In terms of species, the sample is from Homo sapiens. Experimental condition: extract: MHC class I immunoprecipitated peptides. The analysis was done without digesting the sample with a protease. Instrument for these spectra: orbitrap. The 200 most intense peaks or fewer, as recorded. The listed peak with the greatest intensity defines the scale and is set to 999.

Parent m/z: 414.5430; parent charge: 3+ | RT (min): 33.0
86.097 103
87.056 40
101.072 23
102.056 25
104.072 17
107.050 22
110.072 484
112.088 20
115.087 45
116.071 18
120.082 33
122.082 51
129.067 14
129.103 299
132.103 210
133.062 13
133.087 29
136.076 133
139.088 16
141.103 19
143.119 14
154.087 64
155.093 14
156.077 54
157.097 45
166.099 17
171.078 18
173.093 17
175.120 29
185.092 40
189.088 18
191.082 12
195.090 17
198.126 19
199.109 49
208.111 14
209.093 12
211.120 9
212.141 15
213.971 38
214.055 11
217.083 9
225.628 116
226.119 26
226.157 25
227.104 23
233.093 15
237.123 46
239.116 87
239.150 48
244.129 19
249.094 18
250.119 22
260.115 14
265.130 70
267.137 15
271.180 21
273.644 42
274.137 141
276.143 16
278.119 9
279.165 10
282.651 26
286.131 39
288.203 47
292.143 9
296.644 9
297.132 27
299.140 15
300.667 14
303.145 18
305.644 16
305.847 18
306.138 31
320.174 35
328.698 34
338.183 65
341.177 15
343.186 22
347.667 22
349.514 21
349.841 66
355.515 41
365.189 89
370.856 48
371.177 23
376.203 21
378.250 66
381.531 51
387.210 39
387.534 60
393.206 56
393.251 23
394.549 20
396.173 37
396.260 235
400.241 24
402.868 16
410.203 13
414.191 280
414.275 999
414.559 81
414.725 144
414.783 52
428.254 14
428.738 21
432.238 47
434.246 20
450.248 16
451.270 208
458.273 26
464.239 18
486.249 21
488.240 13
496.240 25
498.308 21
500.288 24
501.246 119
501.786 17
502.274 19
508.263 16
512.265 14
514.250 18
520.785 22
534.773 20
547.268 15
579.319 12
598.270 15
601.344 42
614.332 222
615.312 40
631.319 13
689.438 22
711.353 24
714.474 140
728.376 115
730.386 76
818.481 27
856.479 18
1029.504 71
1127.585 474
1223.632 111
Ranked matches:
1. HTM[Oxidation]KNYYRI	99%
Formula: C55H84N16O15S; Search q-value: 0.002; Protein: E3 SUMO-protein ligase RanBP2 (RANBP2, P49792); Protein positions: 2963-2971; Protein's organism: Homo sapiens; Residues whose order the peaks leave open: H1-T2
Identified fragments:
- 132.103: y1 +I
- 288.203: y2 +R
- 451.270: y3 +Y
- 614.332: y4 +Y
- 728.376: y5 +N
- 856.479: y6 +K
- 428.738: y6++
- 239.116: b2 +HT
- 514.250: b4 +M[Oxidation]K
- 396.173: b6++ +NY
- 271.180: y2-NH3
- 434.246: y3-NH3
- 711.353: y5-NH3
- 450.248: b4-CH4SO
- 496.240: b4-H2O
- 305.644: b5-H2O++
- 306.138: b5-NH3++
- 211.120: a2
- 486.249: a4
- 86.097: Imm-L/I
- 87.056: Imm-N
- 110.072: Imm-H
- 112.088: Imm-R-NH3
- 136.076: Imm-Y